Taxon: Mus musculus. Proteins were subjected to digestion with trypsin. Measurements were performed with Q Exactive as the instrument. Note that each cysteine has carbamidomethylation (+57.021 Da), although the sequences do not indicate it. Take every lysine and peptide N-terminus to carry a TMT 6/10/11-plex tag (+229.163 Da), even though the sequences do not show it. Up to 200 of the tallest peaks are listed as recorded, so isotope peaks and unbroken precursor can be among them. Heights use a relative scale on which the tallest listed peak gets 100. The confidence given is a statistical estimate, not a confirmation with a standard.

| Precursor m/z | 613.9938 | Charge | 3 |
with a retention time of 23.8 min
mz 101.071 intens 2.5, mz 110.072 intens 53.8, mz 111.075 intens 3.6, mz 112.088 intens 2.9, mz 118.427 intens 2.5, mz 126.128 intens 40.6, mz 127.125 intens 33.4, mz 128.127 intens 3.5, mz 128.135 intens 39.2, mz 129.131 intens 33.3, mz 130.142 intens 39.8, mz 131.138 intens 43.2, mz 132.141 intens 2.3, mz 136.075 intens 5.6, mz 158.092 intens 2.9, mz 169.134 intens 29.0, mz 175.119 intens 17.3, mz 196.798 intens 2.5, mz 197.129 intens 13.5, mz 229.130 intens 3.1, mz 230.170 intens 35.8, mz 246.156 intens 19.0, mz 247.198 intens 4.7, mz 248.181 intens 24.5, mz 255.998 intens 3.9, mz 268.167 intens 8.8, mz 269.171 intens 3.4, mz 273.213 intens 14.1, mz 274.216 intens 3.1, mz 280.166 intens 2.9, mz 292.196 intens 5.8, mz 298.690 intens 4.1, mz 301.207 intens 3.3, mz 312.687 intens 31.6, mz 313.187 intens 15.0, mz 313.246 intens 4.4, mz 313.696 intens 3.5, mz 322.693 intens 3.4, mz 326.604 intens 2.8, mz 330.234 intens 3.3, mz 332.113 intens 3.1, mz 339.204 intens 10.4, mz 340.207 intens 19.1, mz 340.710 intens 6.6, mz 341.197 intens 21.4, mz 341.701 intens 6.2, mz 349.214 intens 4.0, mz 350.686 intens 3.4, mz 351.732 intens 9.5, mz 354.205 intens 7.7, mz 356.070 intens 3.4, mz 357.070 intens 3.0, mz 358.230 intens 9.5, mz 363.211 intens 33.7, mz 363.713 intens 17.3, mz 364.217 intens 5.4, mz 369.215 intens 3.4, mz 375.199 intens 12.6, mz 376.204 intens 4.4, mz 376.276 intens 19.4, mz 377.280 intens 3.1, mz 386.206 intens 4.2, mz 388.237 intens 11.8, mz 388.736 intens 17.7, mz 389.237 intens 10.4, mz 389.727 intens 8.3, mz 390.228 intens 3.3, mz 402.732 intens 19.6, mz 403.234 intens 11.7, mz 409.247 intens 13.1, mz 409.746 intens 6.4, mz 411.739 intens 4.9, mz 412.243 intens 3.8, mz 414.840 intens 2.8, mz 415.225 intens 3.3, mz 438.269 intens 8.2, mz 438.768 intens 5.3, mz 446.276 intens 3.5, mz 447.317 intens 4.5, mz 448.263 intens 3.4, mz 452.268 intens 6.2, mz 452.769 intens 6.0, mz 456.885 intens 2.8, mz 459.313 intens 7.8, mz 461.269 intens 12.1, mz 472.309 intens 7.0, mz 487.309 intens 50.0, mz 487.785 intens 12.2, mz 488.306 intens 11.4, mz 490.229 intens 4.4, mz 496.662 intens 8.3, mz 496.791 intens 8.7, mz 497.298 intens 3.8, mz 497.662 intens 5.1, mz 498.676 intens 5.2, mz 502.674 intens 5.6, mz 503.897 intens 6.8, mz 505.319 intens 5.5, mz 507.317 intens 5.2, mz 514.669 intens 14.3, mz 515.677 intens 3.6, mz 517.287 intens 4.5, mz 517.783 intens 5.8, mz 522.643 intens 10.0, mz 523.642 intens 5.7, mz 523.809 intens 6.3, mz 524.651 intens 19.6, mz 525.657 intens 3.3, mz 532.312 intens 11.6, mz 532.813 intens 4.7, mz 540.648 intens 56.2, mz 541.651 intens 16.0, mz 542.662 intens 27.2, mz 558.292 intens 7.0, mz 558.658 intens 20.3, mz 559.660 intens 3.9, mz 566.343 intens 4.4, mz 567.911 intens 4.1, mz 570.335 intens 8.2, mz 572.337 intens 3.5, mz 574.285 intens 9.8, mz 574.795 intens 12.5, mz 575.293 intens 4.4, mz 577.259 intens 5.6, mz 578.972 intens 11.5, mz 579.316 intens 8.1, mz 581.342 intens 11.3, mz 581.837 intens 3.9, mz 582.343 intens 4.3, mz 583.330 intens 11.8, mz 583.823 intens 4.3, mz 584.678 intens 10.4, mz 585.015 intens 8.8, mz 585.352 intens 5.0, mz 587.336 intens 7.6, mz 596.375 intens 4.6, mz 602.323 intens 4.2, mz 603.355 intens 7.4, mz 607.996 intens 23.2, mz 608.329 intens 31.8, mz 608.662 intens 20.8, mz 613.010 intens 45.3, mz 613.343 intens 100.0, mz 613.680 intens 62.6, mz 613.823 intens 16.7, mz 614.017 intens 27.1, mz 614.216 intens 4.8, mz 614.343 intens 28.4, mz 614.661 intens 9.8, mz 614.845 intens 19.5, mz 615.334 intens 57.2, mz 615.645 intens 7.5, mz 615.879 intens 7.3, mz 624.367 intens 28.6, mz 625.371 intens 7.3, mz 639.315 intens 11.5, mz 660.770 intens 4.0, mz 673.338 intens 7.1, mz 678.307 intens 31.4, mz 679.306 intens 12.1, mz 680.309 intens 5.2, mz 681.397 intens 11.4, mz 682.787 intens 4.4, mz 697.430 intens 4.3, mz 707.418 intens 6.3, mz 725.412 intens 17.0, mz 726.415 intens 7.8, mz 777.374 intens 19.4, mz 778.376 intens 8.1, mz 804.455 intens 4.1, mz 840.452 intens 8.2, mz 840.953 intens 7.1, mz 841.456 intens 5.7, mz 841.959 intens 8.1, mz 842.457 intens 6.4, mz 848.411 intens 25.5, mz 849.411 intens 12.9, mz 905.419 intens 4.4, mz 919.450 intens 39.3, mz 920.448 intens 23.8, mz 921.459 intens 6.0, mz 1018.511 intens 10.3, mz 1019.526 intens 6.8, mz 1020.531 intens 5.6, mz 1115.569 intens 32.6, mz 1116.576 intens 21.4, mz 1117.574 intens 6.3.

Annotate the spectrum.
110.072 = H immonium, 111.075 = H immonium M+1, 112.088 = R-NH3 immonium, 126.128 = reporter ion, 127.125 = reporter ion, 128.127 = reporter ion, 128.135 = reporter ion, 129.131 = reporter ion, 130.142 = reporter ion, 131.138 = reporter ion, 132.141 = reporter ion M+1, 158.092 = y1-NH3, 169.134 = int. PV-CO, 175.119 = y1, 197.129 = int. PV, 229.130 = y2-NH3, 230.170 = cleaved tag, 246.156 = y2, 268.167 = int. PVA, 269.171 = int. PVA M+1, 273.213 = a1, 274.216 = a1 M+1, 301.207 = b1, 312.687 = b4++, 313.187 = b4++ M+1, 339.204 = int. PVAA, 354.205 = b5-H2O++, 363.211 = b5++, 363.713 = b5++ M+1, 364.217 = b5++ M+2, 369.215 = int. TPVA, 375.199 = y3, 376.204 = y3 M+1, 388.237 = b2, 402.732 = b6-H2O++, 403.234 = b6-H2O++ M+1, 411.739 = b6++, 412.243 = b6++ M+1, 438.269 = int. PVAAV, 452.268 = b7-H2O++, 452.769 = b7-H2O++ M+1, 459.313 = a3, 461.269 = b7++, 487.309 = b3, 487.785 = b8-H2O++, 490.229 = y4, 496.791 = b8++, 532.312 = b9++, 532.813 = b9++ M+1, 558.292 = y11++, 577.259 = y5, 581.837 = b10++, 582.343 = b10++ M+1, 596.375 = a4, 607.996 = precursor-H2O+++, 608.329 = precursor-NH3+++, 608.662 = precursor-NH3+++ M+1, 624.367 = b4, 625.371 = b4 M+1, 678.307 = y6, 679.306 = y6 M+1, 680.309 = y6 M+2, 725.412 = b5, 726.415 = b5 M+1, 777.374 = y7, 778.376 = y7 M+1, 804.455 = b6-H2O, 848.411 = y8, 849.411 = y8 M+1, 919.450 = y9, 920.448 = y9 M+1, 921.459 = y9 M+2, 1018.511 = y10, 1115.569 = y11, 1116.576 = y11 M+1, 1117.574 = y11 M+2

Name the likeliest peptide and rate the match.
ASVHTPVAAVTSDEAR, firm

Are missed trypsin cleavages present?
There are none.

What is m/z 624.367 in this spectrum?
You are looking at b4 at m/z 624.367, which corresponds to the first 4 residues (ASVH), charge 1+.

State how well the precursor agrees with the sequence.
m/z (calc) = 613.9969; error = -5.1 ppm.